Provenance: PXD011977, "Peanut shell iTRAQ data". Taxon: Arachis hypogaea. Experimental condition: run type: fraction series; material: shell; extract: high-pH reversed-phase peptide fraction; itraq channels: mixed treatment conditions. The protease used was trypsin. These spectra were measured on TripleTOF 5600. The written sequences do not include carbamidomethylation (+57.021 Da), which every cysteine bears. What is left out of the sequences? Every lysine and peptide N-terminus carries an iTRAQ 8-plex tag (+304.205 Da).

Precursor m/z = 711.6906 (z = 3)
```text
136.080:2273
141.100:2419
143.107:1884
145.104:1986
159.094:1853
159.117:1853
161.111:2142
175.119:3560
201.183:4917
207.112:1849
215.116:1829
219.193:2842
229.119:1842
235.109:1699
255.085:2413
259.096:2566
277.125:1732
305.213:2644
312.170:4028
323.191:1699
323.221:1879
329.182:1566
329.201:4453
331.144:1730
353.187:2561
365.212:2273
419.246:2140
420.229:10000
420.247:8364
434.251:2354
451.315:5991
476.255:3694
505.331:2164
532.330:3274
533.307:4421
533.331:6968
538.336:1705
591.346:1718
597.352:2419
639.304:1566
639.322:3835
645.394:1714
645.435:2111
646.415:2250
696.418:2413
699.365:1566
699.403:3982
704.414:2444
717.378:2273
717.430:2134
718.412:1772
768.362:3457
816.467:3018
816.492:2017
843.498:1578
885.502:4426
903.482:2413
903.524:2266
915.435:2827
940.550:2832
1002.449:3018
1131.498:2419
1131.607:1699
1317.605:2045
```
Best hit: DLPSVSVESFEYFPGR 0.99
PTMs: only the fixed ones; Chemical formula: C91[13C]7H145N22[15N]O30; Calculated monoisotopic mass: 2132.0733 Da; Intensity explained: 37%; Cleavages seen: 11 of 15; Order not shown by the fragments: P3-V5, F13-G15
Labelled peaks: y(1) = 175.119 | y(2)-NH3 = 215.116 | intact tag = 305.213 | y(3)-NH3 = 312.170 | b(1) = 420.247 | y(4) = 476.255 | a(2) = 505.331 | b(2) = 533.331 | y(5) = 639.322 | b(4)-H2O = 699.403 | y(6) = 768.362 | b(5) = 816.467 | b(6)-H2O = 885.502 | b(6) = 903.524 | y(7) = 915.435 | y(8) = 1002.449 | y(9) = 1131.498 | b(8) = 1131.607 | y(11) = 1317.605